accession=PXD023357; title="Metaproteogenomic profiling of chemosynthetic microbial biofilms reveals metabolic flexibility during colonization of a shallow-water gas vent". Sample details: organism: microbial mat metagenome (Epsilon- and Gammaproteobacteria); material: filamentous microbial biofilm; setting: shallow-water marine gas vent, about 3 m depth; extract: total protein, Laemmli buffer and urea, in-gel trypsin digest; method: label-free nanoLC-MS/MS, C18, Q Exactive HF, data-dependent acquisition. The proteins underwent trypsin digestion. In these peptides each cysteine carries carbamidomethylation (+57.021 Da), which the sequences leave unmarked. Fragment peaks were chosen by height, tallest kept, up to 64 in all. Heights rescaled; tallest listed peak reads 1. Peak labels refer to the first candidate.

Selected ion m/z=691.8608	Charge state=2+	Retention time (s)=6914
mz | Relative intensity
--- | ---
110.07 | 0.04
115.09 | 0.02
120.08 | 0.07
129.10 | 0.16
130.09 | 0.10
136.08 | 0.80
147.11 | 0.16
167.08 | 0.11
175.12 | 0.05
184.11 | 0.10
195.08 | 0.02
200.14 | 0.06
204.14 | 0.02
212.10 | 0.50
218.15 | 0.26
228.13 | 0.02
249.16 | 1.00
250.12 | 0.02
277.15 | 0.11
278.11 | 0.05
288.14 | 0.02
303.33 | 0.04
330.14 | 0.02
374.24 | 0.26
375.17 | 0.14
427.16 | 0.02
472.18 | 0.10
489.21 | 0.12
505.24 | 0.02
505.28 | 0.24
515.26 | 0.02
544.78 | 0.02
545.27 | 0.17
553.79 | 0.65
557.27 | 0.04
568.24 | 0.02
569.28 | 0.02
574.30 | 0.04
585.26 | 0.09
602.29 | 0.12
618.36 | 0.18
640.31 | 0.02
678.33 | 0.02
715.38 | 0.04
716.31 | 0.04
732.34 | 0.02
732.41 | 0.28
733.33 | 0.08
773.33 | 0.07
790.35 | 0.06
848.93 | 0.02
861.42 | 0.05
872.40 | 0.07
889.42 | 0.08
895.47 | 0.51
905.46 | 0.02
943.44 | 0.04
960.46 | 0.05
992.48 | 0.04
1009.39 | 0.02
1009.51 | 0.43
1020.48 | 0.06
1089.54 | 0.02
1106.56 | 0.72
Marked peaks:
147.11: y1 +K
218.15: y2 +A
374.24: y4 +GV
505.28: y5 +M
618.36: y6 +L
732.41: y7 +N
895.47: y8 +Y
1009.51: y9 +N
1106.56: y10 +P
553.79: y10 2+
277.15: b2 +YI
129.10: y1-H2O
130.09: y1-NH3
200.14: y2-H2O
715.38: y7-NH3
992.48: y9-NH3
1089.54: y10-NH3
545.27: y10-NH3 2+
249.16: a2
184.11: int(PN-CO)
212.10: int(PN)
228.13: int(NL)
250.12: int(NY-CO)
278.11: int(NY)
288.14: int(MGV)
375.17: int(PNY)
489.21: int(PNYN)
505.24: int(NYNL)
602.29: int(PNYNL)
733.33: int(PNYNLM)
136.08: imm. Y
Interpretation: YIPNYNLMGVAK
Estimated probability: 0.99
Monoisotopic mass: 1381.7064 Da; Intensity explained: 84%; Bonds covered: 9 of 11